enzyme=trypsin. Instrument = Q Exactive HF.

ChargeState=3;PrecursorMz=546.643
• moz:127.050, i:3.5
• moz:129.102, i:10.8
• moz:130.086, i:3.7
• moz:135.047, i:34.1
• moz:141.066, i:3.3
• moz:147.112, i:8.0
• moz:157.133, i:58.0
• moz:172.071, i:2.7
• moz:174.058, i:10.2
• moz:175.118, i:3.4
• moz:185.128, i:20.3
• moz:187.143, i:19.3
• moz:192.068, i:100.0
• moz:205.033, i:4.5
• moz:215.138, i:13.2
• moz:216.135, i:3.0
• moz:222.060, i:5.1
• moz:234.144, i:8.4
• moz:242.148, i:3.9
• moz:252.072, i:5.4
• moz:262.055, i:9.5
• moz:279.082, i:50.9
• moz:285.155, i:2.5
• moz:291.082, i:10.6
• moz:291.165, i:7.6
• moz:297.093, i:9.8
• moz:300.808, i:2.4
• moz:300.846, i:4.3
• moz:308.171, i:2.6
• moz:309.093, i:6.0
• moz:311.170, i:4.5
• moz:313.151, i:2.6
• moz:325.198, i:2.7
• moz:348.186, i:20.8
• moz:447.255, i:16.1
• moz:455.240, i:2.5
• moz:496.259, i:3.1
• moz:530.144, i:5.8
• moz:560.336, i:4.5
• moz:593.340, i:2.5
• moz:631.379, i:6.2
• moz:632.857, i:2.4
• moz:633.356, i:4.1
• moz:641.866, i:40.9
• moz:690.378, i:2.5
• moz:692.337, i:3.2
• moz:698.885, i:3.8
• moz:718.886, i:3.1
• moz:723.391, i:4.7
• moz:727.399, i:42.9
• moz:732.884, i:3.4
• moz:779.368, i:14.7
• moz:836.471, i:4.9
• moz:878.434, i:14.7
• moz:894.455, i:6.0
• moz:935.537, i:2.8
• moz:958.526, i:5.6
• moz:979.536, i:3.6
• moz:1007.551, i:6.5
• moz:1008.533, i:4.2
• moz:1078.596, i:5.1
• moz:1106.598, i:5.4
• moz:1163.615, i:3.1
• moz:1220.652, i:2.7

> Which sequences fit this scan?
{"ALGNPARPMVAIVGGSK": "99%"}

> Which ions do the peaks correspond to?
157.133 → a2
727.399 → y15 2+
641.866 → y13 2+
348.186 → y4
185.128 → b2
447.255 → y5
129.102 → y1-H2O
234.144 → y2
147.112 → y1
291.165 → y3
1007.551 → b10
631.379 → y7
958.526 → y10
560.336 → y6
633.356 → y13-NH3 2+
242.148 → b3
698.885 → y14 2+
130.086 → y1-NH3
718.886 → y15-NH3 2+
216.135 → y2-H2O
172.071 → internal GN
325.198 → internal PAR
285.155 → internal LGN
690.378 → y14-NH3 2+
593.340 → y12 2+
632.857 → y13-H2O 2+

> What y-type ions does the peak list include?
y1, y2, y3, y4, y5, y6, y7, y10, y12, y13, y14 and y15.

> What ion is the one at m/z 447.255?
m/z 447.255, ion y5, the last 5 residues (VGGSK), charge 1+.